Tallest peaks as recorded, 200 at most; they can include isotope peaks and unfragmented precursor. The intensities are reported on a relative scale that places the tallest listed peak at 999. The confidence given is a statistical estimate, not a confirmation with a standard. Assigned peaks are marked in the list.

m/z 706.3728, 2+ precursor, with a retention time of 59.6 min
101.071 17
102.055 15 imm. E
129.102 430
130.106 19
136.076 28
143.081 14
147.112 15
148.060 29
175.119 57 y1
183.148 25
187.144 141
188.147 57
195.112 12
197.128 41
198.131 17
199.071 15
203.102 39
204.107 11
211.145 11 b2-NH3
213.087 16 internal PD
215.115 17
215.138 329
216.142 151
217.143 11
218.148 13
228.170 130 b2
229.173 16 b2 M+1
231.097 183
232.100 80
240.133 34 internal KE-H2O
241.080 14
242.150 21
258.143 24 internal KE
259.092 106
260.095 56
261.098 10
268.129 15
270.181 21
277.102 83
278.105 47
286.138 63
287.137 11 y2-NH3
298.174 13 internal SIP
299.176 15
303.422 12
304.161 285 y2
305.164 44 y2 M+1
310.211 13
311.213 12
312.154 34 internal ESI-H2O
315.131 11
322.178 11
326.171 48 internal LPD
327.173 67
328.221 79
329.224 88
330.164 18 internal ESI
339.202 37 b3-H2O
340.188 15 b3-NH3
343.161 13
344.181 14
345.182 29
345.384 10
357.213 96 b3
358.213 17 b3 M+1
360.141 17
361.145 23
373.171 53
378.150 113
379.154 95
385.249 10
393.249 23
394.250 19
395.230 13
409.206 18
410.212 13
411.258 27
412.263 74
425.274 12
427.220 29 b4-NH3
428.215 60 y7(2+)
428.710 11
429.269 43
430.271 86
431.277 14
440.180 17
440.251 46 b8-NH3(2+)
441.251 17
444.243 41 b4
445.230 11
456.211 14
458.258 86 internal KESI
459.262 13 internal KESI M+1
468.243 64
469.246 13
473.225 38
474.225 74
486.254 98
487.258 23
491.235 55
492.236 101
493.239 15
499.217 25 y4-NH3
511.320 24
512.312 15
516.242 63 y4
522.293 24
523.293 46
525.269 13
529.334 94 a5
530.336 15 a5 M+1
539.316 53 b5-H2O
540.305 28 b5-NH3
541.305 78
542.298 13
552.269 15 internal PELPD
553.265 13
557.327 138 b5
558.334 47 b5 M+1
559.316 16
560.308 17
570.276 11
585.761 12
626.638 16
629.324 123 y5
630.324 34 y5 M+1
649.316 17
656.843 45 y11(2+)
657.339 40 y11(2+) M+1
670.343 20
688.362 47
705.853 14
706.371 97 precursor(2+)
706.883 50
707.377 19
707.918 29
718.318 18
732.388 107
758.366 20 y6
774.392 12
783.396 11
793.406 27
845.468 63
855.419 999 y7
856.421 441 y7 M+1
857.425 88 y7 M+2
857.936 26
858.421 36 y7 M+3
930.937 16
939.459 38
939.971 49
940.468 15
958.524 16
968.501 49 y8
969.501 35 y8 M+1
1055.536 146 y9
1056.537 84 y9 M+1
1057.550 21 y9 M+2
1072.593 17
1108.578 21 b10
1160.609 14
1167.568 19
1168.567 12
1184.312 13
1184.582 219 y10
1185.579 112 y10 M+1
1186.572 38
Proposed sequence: VKESIPELPDER [confident]
Elemental formula: C61H102N16O22
Monoisotopic mass: 1410.7355 Da
Mass error: -3.1 ppm
Matched intensity: 48%
Cleavages seen: 10 of 11
From protein: Aspartyl/glutamyl-tRNA(Asn/Gln) amidotransferase subunit B (gatB, A0ABM5LTF7)
Residues: 289-300
Residues the ladder does not order: P9-D10

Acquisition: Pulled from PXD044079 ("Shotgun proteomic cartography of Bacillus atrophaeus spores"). Derived from Bacillus atrophaeus ATCC 9372. Experimental condition: strain: ATCC 9372; material: spores; extract: SDS-PAGE single band, trypsin digest. Protease used: trypsin. Instrument | Q Exactive HF.